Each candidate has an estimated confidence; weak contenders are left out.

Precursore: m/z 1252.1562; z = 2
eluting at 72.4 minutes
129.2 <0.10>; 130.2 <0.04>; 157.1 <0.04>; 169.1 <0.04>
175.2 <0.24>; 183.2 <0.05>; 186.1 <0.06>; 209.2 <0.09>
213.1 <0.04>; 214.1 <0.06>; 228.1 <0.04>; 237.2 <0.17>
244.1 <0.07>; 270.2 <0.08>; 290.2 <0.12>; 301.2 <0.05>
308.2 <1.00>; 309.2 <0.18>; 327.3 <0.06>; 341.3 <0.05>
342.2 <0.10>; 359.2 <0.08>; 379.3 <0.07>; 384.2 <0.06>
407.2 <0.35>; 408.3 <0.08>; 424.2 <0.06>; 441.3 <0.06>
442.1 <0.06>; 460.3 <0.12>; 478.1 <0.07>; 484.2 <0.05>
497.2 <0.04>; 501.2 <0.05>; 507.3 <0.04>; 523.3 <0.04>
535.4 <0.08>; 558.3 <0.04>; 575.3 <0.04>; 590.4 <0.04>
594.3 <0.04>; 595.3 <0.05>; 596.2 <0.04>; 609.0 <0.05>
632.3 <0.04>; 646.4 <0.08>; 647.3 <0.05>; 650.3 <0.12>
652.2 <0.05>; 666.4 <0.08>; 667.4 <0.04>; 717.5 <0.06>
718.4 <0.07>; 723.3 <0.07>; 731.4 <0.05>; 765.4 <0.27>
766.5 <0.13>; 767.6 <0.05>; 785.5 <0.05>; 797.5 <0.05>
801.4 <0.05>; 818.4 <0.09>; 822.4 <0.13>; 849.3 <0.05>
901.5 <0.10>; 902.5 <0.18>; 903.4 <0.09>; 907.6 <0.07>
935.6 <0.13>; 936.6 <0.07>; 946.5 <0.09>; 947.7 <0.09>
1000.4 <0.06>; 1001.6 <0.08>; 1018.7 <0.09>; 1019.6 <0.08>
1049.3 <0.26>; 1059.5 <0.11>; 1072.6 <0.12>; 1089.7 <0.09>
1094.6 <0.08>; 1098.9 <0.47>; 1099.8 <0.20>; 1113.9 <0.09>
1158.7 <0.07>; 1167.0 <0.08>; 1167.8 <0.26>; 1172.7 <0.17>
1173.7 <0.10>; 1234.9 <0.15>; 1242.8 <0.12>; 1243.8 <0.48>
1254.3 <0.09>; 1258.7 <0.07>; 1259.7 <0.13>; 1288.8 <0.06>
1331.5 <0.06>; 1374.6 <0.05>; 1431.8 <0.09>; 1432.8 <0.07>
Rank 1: AVHVKDDGLHGSDLIQTAWTLAR [high, 99%]
Explained intensity: 50% | Bond coverage: 17 of 22 | Protein's organism: Mycolicibacterium smegmatis | Measured neutral mass: 2502.298 Da | Order not shown by the fragments: A1-H3, G11-D13, L21-A22
Peaks accounted for: 308.2 is b_3 | 1098.9 is y_20++ | 407.2 is b_4 | 765.4 is b_7 | 1049.3 is y_19++ | 175.2 is y_1 | 1172.7 is y_10 | 935.6 is b_9 | 822.4 is b_8 | 766.5 is b_7 M+1 | 290.2 is b_3-H2O | 650.3 is b_6 | 460.3 is y_4 | 1072.6 is b_10 | 1059.5 is y_9 | 342.2 is y_3-NH3 | 1173.7 is y_10 M+1 | 818.4 is y_7 | 1089.7 is y_20-H2O++ | 946.5 is y_8 | 1431.8 is y_13 | 646.4 is y_5 | 408.3 is b_4 M+1 | 359.2 is y_3 | 535.4 is b_5 | 379.3 is a_4 | 936.6 is b_9 M+1 | 1432.8 is y_13 M+1 | 717.5 is y_6 | 1331.5 is b_13 | 801.4 is y_7-NH3 | 341.3 is y_3-H2O | 632.3 is b_6-H2O | 228.1 is y_2-H2O | 507.3 is a_5 | 157.1 is y_1-H2O

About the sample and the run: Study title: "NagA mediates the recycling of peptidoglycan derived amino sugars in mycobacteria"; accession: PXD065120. Taxonomy: Mycolicibacterium smegmatis. Conditions of this sample: material: whole cells; medium: Middlebrook 7H9; time: mid-exponential phase (OD600 0.8); genotype: nagA deletion mutant. Peptides were produced with trypsin as the protease. Instrument | Orbitrap Fusion. Fragment masses are of low resolution, good to about 0.5 m/z.